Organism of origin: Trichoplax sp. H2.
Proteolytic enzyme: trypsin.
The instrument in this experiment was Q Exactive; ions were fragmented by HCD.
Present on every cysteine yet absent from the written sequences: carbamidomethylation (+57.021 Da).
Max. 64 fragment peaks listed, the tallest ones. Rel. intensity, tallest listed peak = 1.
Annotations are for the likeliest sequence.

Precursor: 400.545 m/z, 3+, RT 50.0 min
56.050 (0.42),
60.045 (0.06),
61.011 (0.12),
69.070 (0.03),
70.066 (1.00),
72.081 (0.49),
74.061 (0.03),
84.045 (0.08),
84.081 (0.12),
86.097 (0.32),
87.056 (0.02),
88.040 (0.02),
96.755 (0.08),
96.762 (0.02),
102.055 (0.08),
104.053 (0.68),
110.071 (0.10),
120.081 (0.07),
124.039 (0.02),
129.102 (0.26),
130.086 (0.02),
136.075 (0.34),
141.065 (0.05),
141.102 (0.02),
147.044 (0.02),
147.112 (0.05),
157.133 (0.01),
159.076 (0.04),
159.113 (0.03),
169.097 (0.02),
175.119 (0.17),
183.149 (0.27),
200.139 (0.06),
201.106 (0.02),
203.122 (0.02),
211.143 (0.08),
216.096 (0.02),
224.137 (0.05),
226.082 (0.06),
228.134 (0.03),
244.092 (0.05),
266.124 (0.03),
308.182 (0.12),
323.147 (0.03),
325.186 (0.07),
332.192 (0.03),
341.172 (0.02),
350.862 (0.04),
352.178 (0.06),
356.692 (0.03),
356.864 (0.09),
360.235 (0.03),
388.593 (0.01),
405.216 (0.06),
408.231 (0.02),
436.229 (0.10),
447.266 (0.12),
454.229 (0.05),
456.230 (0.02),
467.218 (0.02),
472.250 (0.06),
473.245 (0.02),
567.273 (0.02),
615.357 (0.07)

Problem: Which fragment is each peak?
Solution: {"immonium S": 60.045, "immonium P": 70.066, "immonium E-H2O": 84.045, "immonium K-NH3": 84.081, "immonium L/I": 86.097, "immonium N": 87.056, "immonium E": 102.055, "immonium M": 104.053, "y_1": 175.119, "a_2": 201.106, "int(ASG)": 216.096, "y_4++": 224.137, "y_6++": 308.182, "int(PIN)": 325.186, "y_10+++": 356.864, "y_3": 360.235, "y_4": 447.266, "int(PINE)": 454.229, "b_4": 456.230, "y_6": 615.357}

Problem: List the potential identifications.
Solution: MPINEPASGKR
Est. probability: 0.90